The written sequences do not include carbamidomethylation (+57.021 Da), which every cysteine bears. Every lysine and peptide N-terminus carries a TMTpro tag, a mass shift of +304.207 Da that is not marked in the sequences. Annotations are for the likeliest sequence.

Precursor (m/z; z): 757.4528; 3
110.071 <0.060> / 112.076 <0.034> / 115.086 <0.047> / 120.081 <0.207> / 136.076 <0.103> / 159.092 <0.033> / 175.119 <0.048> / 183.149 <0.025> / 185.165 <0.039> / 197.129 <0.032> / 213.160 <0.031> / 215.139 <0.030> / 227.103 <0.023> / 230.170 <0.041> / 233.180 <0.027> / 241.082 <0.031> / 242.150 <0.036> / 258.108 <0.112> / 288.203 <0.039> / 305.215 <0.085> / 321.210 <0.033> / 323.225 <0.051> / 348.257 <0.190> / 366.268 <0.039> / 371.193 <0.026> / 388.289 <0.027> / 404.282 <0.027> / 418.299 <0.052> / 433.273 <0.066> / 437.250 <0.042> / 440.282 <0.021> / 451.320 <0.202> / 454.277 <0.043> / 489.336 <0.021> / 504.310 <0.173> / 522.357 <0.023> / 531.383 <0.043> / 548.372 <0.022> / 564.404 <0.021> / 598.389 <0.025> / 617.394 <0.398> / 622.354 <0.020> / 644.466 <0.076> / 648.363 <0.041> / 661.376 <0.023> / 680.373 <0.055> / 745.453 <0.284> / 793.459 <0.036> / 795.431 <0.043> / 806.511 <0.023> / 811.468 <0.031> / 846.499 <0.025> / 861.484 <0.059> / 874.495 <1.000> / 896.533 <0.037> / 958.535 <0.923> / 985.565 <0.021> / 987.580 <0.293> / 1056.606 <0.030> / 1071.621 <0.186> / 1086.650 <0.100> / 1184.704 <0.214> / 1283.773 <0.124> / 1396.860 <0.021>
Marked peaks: b5 at 874.495, y8 at 958.535, b3 at 617.394, b6 at 987.580, b4 at 745.453, y10 at 1184.704, imm F at 120.081, y9 at 1071.621, b2 at 504.310, y11 at 1283.773, QE internal at 258.108, b7 at 1086.650, cleaved tag at 305.215, b1 at 433.273, y7 at 861.484, PSLRPE internal at 680.373, PSLR internal at 454.277, IV-CO internal at 185.165, LQ internal at 242.150, IV internal at 213.160, LQE internal at 371.193, a5 at 846.499, PE internal at 227.103, y12 at 1396.860
Top candidate: QALQEIVILPSLRPELF
Probability: 0.99
Mods: only the fixed ones | Chemical formula: C100[13C]7H177N23[15N]2O28 | Mass error: -0.2 ppm | Peptide ends: one end was not made by the enzyme | Order taken from the database: S11-F17

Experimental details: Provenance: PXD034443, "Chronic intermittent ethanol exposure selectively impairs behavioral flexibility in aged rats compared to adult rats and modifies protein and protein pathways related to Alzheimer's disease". The analysed material came from Rattus norvegicus. Sample conditions: material: hippocampus; time: aged (70 weeks old at start); tmt mix: ethanol gavage and water gavage rats; fraction: 13. Digestion protease: trypsin. Instrument: Q Exactive HF.